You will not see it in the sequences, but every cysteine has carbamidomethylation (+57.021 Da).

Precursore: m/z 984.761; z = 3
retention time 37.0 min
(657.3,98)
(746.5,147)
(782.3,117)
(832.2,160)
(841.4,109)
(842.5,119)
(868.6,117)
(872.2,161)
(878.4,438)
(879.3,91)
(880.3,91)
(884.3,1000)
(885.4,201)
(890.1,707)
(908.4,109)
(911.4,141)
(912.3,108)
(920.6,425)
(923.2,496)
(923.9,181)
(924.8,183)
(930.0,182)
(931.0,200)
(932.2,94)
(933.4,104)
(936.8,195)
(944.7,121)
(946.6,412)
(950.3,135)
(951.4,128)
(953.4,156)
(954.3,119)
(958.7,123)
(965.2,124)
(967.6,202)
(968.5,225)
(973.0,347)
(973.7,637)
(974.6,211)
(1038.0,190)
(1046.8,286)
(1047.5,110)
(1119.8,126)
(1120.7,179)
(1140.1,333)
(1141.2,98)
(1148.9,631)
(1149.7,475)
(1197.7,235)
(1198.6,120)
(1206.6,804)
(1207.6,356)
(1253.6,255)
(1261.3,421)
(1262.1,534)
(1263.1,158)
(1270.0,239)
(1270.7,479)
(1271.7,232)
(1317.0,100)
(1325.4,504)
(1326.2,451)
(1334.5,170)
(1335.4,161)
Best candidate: DAVQQDGFNSLNTAHTTEN(+0.98)HGTGNHSAQ
Certainty: 0.35
Competing matches: DAVQQDGFNSLNTAHTTENHGTGN(+0.98)HSAQ (0.25); DAVQQDGFNSLNTAHTTENHGTGNHSAQ(+0.98) (0.15); none of these (0.25)
The fragments leave the site open.
Observed mass: 2951.261 Da
Fragment assignments (best match): [(657.3, "b6"), (746.5, "y14++"), (908.4, "y9"), (1046.8, "y20++"), (1148.9, "y22++"), (1253.6, "y12"), (1270.0, "y24++"), (1334.5, "y25++")]

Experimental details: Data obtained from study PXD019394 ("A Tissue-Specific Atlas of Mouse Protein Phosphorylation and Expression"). The sample comes from Mus musculus. Sample conditions: run type: fraction series; material: brain; extract: whole proteome, in-gel tryptic digest; fraction: 7. Enzymatic digestion was performed using trypsin. Recorded with CID fragmentation (instrument: LTQ Orbitrap). Fragment tolerance: 0.5 m/z.